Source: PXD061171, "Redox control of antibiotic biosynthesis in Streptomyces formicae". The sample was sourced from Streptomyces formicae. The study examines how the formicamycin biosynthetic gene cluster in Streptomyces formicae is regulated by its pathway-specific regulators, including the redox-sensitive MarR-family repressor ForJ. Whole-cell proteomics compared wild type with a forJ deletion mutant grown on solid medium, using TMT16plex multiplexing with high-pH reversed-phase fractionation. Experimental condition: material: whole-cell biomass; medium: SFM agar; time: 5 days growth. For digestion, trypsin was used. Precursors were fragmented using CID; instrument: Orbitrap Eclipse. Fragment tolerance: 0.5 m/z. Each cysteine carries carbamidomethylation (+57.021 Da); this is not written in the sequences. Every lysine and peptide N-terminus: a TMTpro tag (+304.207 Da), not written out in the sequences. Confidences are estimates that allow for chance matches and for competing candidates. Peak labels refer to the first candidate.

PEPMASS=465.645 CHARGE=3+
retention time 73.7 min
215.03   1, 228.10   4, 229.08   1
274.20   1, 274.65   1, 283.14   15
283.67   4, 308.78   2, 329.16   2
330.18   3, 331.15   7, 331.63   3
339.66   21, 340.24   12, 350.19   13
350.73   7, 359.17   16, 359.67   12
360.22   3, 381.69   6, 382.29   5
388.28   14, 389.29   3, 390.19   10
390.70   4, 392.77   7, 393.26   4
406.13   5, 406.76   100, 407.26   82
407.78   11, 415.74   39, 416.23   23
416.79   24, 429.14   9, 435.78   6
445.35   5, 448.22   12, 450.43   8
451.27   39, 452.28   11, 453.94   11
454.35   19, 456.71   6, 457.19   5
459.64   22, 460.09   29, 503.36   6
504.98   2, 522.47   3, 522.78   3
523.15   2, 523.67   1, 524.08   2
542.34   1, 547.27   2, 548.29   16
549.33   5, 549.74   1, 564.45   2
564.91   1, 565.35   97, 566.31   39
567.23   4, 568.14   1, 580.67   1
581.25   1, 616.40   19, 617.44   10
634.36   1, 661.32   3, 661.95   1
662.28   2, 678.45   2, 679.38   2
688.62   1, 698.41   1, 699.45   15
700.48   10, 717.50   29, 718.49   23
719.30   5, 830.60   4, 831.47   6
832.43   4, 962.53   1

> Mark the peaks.
y2++ 283.14
y3++ 339.66
b4-H2O++ 350.19
b4++ 359.17
y4++ 390.19
b5-H2O++ 406.76
b5++ 415.74
y1+ 451.27
y1+ iso1 452.28
precursor-H2O+++ 459.64
b2+ 503.36
y2-NH3+ 548.29
y2-NH3+ iso1 549.33
y2+ 565.35
y2+ iso1 566.31
b3+ 616.40
b3+ iso1 617.44
y3+ 678.45
b4-H2O+ 699.45
b4+ 717.50
b5+ 830.60

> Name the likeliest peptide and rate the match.
VVLTLNK
Confidence in the match: high, 99%
Other possibilities: n/a

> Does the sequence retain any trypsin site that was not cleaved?
No missed sites.

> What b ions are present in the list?
b2, b3, b4 and b5.

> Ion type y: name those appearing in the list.
y1, y2, y3 and y4.